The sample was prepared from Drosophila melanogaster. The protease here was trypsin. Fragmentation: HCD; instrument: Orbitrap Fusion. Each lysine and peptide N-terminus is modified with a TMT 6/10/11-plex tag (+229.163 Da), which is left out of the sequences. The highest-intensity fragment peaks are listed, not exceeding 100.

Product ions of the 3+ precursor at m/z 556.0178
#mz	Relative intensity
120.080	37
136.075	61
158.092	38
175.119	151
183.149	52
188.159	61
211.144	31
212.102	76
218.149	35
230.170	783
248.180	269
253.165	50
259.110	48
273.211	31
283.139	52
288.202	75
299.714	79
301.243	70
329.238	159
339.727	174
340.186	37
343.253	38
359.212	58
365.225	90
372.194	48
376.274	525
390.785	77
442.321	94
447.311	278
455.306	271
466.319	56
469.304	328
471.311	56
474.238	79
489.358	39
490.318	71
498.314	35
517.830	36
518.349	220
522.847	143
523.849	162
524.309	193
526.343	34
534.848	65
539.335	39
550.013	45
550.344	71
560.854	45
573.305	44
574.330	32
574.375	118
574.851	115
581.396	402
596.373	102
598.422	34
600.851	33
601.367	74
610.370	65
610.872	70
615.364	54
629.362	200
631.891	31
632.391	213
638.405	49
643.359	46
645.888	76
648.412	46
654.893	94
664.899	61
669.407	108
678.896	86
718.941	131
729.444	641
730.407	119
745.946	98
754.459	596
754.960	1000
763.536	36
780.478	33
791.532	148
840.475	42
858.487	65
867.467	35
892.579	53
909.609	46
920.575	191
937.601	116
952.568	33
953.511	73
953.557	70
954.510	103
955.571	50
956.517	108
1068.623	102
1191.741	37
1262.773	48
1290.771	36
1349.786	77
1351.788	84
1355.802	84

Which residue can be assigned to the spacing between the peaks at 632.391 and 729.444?
The distance between the peaks is 97.053, which fits the residue mass of proline (P), 97.053.

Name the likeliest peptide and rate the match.
#1 VIRPLEPNAAK - 0.99

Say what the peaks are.
cleaved tag 230.170 | PNA internal 283.139 | b3²⁺ 299.714 | a1 301.243 | b1 329.238 | b4-NH3²⁺ 339.727 | PLE internal 340.186 | y5²⁺ 365.225 | y1 376.274 | b2 442.321 | y2 447.311 | b6²⁺ 469.304 | b7²⁺ 517.830 | y3 518.349 | precursor-H2O³⁺ 550.013 | precursor-NH3³⁺ 550.344 | b8²⁺ 574.851 | b3-NH3 581.396 | b3 598.422 | b9-H2O²⁺ 601.367 | b9²⁺ 610.370 | b9²⁺ 13C 610.872 | y4-NH3 615.364 | y4 632.391 | b10²⁺ 645.888 | y10²⁺ 669.407 | y5 729.444 | b5-NH3 791.532 | y6-H2O 840.475 | y6 858.487 | a6 909.609 | b6-NH3 920.575 | b6 937.601 | y7-H2O 953.557 | y8 1068.623 | a10 1262.773 | b10 1290.771

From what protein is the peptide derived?
Cullin-associated NEDD8-dissociated protein 1 (Cand1, Q9VKY2), residues 545 to 555.

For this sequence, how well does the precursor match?
With a calculated m/z of 556.0187, the error comes to -1.6 ppm.

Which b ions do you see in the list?
b1, b2, b3, b6, b7, b8, b9 and b10.

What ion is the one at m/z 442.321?
The peak at m/z 442.321 comes from b2, that is, the first 2 residues (VI), charge 1+.